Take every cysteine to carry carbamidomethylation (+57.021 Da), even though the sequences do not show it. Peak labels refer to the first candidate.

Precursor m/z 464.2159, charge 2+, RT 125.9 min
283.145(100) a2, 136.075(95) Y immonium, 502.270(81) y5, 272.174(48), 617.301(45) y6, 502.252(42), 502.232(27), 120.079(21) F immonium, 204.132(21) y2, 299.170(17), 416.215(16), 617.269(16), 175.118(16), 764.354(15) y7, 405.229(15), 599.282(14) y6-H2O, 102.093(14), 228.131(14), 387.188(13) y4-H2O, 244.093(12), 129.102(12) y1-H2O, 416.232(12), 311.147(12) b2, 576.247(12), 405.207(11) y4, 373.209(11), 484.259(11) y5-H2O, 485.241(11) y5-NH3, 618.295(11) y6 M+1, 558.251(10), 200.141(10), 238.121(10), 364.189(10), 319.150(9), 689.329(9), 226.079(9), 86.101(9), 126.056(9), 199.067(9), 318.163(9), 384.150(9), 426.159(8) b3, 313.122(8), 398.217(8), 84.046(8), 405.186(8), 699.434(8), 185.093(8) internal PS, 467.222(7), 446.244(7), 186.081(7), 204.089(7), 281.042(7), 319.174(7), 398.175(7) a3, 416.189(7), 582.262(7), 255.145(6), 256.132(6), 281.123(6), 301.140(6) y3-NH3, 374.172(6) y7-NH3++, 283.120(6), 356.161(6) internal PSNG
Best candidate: YFDPSNGK
Reliability: secure
Modifications: none | Formula: C42H58N10O14 | Theoretical neutral mass: 926.4134 Da | Precursor mass error: +4.1 ppm | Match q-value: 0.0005 | Measured neutral mass: 926.417 Da | Stretches of unproven order: S5-N6, G7-K8

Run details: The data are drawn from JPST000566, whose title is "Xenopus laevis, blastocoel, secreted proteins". Species of origin: Xenopus laevis. Proteome analysis of blastocoel fluid from Xenopus laevis embryos to identify secreted proteins, using sensitive nanoLC-MS/MS with miniaturized spray columns. The peptides come from proteins digested with trypsin.